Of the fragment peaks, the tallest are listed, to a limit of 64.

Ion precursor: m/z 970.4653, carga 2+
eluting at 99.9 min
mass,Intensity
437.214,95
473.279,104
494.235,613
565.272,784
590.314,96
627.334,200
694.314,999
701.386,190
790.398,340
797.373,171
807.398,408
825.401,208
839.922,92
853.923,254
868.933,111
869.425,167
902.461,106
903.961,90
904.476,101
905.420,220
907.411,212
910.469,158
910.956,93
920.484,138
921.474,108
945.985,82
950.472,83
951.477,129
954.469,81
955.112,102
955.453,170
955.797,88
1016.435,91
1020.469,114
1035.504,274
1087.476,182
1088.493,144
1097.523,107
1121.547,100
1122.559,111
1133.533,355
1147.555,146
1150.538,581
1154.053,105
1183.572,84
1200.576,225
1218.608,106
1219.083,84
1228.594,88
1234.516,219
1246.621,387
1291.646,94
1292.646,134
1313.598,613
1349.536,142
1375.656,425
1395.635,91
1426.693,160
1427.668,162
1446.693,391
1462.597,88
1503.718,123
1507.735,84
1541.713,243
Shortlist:
1) VAEVDLYDDLLEAGFDR | 99%
Modified residues: none
Elemental formula: C86H130N20O31
Monoisotopic mass: 1938.9211 Da
Precursor mass error: -2.6 ppm
Backbone bonds with an ion: 11 of 16
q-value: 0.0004
Residues the ladder does not order: V1-V4, F15-R17
Ions assigned:
y3: 437.214
y4: 494.235
y5: 565.272
y6: 694.314
y7: 807.398
y8: 920.484
y9: 1035.504
y10: 1150.538
y11: 1313.598
y12: 1426.693
y13: 1541.713
b6: 627.334
b7: 790.398
b8: 905.420
b10: 1133.533
b11: 1246.621
b12: 1375.656
b13: 1446.693
b14: 1503.718

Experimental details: The digest was prepared with trypsin. Note that the data were acquired on LTQ Orbitrap Velos with CID fragmentation.